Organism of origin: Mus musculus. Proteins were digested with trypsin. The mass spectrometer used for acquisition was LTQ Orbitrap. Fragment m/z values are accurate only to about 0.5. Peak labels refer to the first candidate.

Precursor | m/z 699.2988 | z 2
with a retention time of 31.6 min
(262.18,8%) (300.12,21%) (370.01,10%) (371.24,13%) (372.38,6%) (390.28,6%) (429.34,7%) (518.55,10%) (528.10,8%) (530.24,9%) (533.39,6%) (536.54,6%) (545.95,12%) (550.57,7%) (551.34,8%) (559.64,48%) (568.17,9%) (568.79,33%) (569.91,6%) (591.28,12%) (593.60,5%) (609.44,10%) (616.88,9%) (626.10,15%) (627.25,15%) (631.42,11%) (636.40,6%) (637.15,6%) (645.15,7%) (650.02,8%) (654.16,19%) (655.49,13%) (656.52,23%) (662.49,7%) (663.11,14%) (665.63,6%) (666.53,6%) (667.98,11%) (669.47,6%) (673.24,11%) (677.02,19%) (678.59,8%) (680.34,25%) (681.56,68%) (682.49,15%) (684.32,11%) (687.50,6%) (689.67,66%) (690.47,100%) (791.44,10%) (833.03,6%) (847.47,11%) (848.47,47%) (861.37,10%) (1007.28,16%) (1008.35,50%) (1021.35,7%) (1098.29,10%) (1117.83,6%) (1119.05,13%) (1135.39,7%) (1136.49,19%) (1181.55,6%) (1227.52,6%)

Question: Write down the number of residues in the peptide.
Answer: Length: 11 residues.

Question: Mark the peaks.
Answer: 300.12 is y2; 429.34 is y3; 530.24 is y4; 791.44 is y6; 848.47 is y7; 1008.35 is y8; 1136.49 is y9; 568.79 is y9^2+; 626.10 is y10^2+; 262.18 is b2; 390.28 is b3; 1098.29 is b9; 673.24 is y5-NH3; 533.39 is b4-NH3; 1227.52 is b10-H2O; 680.34 is a6

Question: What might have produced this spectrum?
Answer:
- FNQC(+57.02)GTC(+57.02)TEFK(+6.02) (0.99)

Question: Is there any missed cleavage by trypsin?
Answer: Missed cleavages: none.

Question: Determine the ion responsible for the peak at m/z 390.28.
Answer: Peak at m/z 390.28, assigned b3: the first 3 residues (FNQ), charge 1+.